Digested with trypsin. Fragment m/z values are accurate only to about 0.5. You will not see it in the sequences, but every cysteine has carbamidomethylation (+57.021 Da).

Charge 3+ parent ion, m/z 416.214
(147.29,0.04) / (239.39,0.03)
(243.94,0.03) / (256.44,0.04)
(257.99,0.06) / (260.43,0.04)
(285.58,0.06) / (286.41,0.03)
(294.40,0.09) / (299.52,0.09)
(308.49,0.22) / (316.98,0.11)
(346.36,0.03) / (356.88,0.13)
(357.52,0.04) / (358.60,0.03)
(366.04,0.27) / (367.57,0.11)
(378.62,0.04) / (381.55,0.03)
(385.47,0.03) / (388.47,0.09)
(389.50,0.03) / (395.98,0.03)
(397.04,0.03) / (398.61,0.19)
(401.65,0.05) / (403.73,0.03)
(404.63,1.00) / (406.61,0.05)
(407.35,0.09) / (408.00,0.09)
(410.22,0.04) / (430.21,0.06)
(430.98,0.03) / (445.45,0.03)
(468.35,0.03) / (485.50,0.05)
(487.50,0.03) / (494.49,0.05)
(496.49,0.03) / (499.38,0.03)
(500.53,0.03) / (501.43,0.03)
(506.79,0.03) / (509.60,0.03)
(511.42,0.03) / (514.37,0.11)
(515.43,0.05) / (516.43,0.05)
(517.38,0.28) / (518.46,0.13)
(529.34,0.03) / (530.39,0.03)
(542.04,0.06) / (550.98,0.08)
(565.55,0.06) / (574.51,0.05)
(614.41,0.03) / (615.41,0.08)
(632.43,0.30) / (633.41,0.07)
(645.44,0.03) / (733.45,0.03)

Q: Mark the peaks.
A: 147.29 (y1), 388.47 (y3), 517.38 (y4), 632.43 (y5), 316.98 (y5++), 733.45 (y6), 367.57 (y6++), 514.37 (b4), 615.41 (b5), 308.49 (b5++), 366.04 (b6++), 499.38 (y4-H2O), 356.88 (b6-H2O++), 518.46 (y4 iso1), 633.41 (y5 iso1)

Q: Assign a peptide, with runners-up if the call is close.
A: VREETDEQLK 99%